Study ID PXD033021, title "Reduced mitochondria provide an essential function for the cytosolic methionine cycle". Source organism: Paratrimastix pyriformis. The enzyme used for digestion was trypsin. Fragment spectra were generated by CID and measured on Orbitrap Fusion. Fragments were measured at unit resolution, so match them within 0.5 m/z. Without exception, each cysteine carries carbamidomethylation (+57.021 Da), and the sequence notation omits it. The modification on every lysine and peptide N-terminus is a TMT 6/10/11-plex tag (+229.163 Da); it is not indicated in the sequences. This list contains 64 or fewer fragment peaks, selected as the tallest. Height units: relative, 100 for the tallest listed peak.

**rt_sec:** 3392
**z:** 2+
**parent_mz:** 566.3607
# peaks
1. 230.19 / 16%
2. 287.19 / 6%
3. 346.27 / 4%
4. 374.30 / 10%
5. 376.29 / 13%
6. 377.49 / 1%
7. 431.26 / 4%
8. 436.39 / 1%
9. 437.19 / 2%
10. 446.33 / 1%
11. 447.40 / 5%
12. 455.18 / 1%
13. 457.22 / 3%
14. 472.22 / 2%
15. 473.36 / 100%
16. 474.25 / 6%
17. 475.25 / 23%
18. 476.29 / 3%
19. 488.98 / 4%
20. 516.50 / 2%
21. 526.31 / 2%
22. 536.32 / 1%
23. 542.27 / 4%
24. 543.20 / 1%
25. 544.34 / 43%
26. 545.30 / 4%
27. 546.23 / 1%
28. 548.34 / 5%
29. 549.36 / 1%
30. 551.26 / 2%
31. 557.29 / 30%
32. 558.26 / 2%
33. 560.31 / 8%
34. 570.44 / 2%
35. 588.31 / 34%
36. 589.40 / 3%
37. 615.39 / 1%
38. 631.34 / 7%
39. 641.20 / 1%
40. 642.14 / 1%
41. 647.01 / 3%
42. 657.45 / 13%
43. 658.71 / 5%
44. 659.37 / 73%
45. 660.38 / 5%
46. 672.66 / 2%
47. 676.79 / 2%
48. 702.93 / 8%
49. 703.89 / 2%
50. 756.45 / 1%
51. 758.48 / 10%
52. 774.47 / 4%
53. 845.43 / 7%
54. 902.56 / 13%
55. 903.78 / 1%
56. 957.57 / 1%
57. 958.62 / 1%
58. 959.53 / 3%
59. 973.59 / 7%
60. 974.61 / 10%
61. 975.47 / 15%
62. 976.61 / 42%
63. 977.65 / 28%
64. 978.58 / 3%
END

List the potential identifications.
GSTLAPK
Confidence in the match: 0.99

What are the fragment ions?
473.36 y2, 659.37 b5, 544.34 y3, 588.31 b4, 557.29 parent-H2O^2, 475.25 b3, 376.29 y1, 657.45 y4, 758.48 y5, 374.30 b2, 560.31 a4, 631.34 a5, 845.43 y6, 474.25 y2 iso1, 287.19 b1, 447.40 a3, 660.38 b5 iso1, 545.30 y3 iso1, 346.27 a2, 476.29 b3 iso1, 589.40 b4 iso1, 457.22 b3-H2O, 526.31 y3-H2O, 756.45 b6

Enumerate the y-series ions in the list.
y1, y2, y3, y4, y5 and y6.